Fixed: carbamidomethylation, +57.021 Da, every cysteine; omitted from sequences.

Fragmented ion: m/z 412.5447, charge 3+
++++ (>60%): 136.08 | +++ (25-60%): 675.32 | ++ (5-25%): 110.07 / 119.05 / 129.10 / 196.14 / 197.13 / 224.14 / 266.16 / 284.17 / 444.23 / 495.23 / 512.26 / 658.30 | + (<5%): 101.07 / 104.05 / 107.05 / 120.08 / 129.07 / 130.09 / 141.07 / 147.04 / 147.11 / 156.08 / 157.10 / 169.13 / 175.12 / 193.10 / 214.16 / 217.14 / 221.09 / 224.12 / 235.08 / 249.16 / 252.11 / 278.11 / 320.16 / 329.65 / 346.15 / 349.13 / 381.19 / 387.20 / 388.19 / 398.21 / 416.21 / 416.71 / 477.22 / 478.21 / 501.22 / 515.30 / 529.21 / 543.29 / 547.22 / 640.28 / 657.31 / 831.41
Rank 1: QLYGVYNNHK
Est. probability: 0.99
PTMs: none | Precursor mass error: +2.3 ppm | Intensity explained: 75% | Cleavages seen: 6 of 9 | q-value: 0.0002 | Neutral mass: 1234.612 Da
Labelled peaks: 101.07: a1 | 110.07: imm. H | 129.10: y1-H2O | 130.09: y1-NH3 | 136.08: imm. Y | 147.11: y1 | 157.10: int(GV) | 193.10: int(YG-CO) | 214.16: a2 | 221.09: int(YG) | 224.12: int(NH-CO) | 224.14: b2-H2O | 252.11: int(NH) | 266.16: y2-H2O | 278.11: int(YN) | 284.17: y2 | 320.16: int(YGV) | 329.65: y5-NH3++ | 381.19: y3-NH3 | 387.20: b3-H2O | 388.19: b3-NH3 | 398.21: y3 | 416.21: y7++ | 444.23: b4-H2O | 495.23: y4-NH3 | 512.26: y4 | 543.29: b5-H2O | 658.30: y5-NH3 | 675.32: y5 | 831.41: y7

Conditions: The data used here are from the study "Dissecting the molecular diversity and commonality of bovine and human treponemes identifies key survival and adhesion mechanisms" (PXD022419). Sample conditions: organism: Treponema pedis; material: cell pellet. Enzyme used for proteolysis: trypsin. Acquisition instrument: Q Exactive.